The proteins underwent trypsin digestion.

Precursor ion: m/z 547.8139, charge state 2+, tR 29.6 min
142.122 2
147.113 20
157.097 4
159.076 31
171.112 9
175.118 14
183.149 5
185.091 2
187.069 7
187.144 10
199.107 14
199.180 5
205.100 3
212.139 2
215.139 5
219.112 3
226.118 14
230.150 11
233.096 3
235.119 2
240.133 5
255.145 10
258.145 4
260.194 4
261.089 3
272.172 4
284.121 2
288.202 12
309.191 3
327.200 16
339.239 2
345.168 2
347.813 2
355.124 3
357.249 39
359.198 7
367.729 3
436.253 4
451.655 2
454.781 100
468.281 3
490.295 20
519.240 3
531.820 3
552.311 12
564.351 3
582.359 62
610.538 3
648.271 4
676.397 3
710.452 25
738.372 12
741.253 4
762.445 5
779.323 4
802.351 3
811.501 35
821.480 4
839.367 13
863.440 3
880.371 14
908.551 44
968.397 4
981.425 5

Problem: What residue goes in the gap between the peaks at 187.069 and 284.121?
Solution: It works out to 97.052, which fits proline (P) (residue mass 97.053).

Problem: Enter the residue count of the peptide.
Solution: 10 residues.

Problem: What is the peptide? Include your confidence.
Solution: DAPTKPQPLK
Estimated confidence: 99%

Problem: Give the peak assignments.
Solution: 147.113 = y1, 159.076 = a2, 171.112 = internal PT-CO, 187.069 = b2, 199.107 = internal PT, 212.139 = internal TK-H2O, 226.118 = internal PQ, 230.150 = internal TK, 260.194 = y2, 284.121 = b3, 309.191 = internal PTK-H2O, 327.200 = internal PTK, 339.239 = y3-H2O, 357.249 = y3, 436.253 = internal PQPL, 454.781 = y8²⁺, 468.281 = y4-NH3, 490.295 = y9²⁺, 552.311 = internal PTKPQ, 582.359 = y5, 710.452 = y6, 738.372 = b7, 811.501 = y7, 908.551 = y8

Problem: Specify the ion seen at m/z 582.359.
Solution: The peak at m/z 582.359 is y5: the last 5 residues (PQPLK), charge 1+.

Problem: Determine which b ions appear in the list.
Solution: b2, b3 and b7.

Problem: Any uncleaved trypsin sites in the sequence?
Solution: No missed cleavages.